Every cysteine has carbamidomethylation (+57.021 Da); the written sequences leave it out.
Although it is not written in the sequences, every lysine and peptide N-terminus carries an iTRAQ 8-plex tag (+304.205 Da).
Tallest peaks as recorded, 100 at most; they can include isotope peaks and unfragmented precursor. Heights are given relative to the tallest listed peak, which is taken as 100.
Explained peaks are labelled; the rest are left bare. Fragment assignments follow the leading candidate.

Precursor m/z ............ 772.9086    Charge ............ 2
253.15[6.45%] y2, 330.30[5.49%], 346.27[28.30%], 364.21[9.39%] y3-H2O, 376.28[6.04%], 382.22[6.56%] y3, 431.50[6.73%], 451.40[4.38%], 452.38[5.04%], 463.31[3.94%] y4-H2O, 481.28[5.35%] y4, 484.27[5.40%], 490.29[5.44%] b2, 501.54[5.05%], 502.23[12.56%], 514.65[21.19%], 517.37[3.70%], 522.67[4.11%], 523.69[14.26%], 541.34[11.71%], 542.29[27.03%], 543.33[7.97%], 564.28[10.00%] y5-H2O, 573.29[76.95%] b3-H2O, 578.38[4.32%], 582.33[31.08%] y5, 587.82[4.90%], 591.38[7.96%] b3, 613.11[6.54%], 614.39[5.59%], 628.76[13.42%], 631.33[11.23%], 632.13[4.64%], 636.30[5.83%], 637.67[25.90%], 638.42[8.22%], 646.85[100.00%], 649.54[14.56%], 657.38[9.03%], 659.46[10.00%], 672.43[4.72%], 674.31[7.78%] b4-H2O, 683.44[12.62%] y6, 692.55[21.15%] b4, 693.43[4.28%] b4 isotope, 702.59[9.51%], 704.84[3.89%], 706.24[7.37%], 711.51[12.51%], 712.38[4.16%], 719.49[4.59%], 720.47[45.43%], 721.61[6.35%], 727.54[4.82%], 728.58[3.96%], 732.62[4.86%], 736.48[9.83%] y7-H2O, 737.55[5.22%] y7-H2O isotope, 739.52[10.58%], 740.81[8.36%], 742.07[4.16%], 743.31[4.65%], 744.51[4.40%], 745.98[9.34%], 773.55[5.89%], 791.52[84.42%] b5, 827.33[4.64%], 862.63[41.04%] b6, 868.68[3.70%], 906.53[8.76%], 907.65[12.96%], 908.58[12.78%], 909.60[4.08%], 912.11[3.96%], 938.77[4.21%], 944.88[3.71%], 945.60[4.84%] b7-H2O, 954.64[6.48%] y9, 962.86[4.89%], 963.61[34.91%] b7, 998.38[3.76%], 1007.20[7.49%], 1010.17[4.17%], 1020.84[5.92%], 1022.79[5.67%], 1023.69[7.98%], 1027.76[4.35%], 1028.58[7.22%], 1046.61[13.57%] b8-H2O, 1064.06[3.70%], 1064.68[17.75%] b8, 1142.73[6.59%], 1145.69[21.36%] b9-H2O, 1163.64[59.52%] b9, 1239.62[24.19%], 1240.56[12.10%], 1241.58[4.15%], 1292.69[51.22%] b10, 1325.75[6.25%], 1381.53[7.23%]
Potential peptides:
1. GQTTVATTVEFS	0.99
PTMs: only the fixed ones | Molecular formula: C60[13C]7H109N16[15N]O24 | Theoretical neutral mass: 1543.8037 Da | Precursor mass error: -0.7 ppm | Bonds covered: 9 of 11 | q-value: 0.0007 | Protein: Platelet-derived growth factor receptor-like protein (Pdgfrl, Q5RJP7) | Observed mass: 1543.803 Da | Residues whose order the peaks leave open: G1-Q2, F11-S12

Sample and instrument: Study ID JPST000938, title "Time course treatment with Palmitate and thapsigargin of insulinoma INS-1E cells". Taxonomy: Rattus rattus. The sample: material: INS-1E insulinoma cells; strain: INS-1E. Proteins were cut into peptides with trypsin. MS2 spectra: CID, acquired on LTQ Orbitrap Velos. MS2 resolution: low (0.5 m/z tolerance).